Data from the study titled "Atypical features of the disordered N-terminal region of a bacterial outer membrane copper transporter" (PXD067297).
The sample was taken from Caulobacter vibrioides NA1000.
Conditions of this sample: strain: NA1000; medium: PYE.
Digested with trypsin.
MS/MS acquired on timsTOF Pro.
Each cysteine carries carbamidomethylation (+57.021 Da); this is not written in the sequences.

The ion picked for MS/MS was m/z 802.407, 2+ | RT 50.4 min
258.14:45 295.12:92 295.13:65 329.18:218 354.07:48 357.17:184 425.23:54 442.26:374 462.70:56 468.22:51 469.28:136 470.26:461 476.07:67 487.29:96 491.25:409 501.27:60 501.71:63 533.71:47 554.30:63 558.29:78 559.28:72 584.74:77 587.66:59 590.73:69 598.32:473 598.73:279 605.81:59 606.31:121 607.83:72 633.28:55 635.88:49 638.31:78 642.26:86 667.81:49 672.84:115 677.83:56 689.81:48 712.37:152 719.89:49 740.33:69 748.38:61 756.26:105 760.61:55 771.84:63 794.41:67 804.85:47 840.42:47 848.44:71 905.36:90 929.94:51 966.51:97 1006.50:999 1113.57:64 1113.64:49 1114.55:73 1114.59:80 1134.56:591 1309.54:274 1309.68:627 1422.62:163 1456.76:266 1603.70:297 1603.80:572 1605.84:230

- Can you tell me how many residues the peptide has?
  Length: 14 residues.

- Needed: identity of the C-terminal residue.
  E (glutamate).

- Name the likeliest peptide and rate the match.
  AGDLIQPDRFPVFE
P(correct): 99%
Next best: none close

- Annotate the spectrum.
  295.13	y2
329.18	a4
357.17	b4
442.26	a5
470.26	b5
491.25	y4
598.32	b6
605.81	b11++
638.31	y5
719.89	b13-H2O++
794.41	y6
966.51	b9
1006.50	y8
1113.57	b10
1134.56	y9
1309.68	b12
1456.76	b13
1603.80	parent

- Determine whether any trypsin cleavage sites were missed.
  The number of missed sites is 1: after R9.

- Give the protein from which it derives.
  Octanoyltransferase (lipB, Q9A6B8), residues 60 to 73.

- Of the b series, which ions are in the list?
  b4, b5, b6, b9, b10, b11, b12 and b13.